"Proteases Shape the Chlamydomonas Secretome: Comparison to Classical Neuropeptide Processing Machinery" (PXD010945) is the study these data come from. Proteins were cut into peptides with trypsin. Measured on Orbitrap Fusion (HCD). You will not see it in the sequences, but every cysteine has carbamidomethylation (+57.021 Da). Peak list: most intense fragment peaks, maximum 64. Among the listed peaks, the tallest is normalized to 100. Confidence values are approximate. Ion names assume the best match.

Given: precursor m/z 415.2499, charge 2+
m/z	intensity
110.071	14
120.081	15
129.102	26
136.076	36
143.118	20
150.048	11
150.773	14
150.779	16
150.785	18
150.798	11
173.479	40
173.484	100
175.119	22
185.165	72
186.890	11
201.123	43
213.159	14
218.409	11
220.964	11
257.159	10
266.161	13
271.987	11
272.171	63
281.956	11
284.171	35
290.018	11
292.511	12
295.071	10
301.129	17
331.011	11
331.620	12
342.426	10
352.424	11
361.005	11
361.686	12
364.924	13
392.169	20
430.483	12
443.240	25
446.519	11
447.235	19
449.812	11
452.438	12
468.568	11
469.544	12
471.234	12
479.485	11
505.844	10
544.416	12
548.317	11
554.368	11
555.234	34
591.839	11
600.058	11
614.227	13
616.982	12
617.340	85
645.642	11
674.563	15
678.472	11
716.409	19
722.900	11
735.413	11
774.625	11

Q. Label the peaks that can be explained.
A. 284.171 -> y2+ +HK, 447.235 -> y3+ +Y, 617.340 -> y5+ +GL, 716.409 -> y6+ +V, 213.159 -> b2+ +LV, 129.102 -> y1-H2O+, 266.161 -> y2-H2O+, 185.165 -> a2+, 471.234 -> internal-GLYH, 110.071 -> imm H, 136.076 -> imm Y

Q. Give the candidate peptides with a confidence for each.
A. {"LVGLYHK": 0.90}

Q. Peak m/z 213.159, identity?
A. That's b2+ at m/z 213.159, in other words the first 2 residues (LV), charge 1+.

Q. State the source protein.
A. NAD(P)-binding domain-containing protein (CHLRE_13g608000v5, A0A2K3D1L4), residues 179 to 185.

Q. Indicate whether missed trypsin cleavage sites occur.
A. Missed cleavages: none.